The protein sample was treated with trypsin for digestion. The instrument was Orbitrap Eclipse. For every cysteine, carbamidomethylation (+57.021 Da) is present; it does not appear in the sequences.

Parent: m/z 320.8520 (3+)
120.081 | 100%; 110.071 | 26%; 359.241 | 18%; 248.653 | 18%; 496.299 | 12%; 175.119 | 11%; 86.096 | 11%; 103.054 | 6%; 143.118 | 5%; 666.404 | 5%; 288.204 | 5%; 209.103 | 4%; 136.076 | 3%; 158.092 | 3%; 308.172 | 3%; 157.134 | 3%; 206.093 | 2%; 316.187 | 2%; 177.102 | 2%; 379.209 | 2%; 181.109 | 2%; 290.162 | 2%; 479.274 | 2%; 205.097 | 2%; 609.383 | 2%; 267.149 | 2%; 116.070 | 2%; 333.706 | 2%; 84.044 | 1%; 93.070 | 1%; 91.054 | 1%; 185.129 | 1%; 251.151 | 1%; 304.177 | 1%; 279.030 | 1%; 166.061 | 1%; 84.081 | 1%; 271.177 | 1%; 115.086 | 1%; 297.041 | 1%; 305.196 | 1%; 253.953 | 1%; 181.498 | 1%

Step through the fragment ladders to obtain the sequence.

Taking the precursor at m/z 320.8520 with its charge of 3+, we get a neutral mass of 959.534 Da.

Stepping through the y ions from the C-terminus, beginning from water plus a proton (19.018):
y1 175.119: +156.101 = R
y2 288.204: +113.085 = L/I
y3 359.241: +71.037 = A
y4 496.299: +137.058 = H
y5 609.383: +113.084 = L/I
y6 666.404: +57.021 = G
Last y ion to whole peptide (MH+): 294.14 = a gap consistent with F + F

Combined: (294.14 Da)GLHALR. These steps give only the mass of each gap. L = Leu or Ile.

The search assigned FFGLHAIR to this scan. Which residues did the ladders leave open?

Gap 294.14 -> FF (294.137)
The peptide's calculated mass is 959.534 Da.

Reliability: 99%
Peak labels: y1 (175.119), y2 (288.204), y3 (359.241), y4 (496.299), y4++ (248.653), y5 (609.383), y5++ (305.196), y6 (666.404), y6++ (333.706), y1-NH3 (158.092), y2-NH3 (271.177), y4-NH3 (479.274), a2 (267.149), internal-AI-CO (157.134), internal-FG-CO (177.102), internal-HA-CO (181.109), internal-AI (185.129), internal-FG (205.097), internal-HA (209.103), internal-LH (251.151), internal-GLH (308.172), internal-GLHA (379.209), Imm-L/I (86.096), Imm-H (110.071), Imm-F (120.081)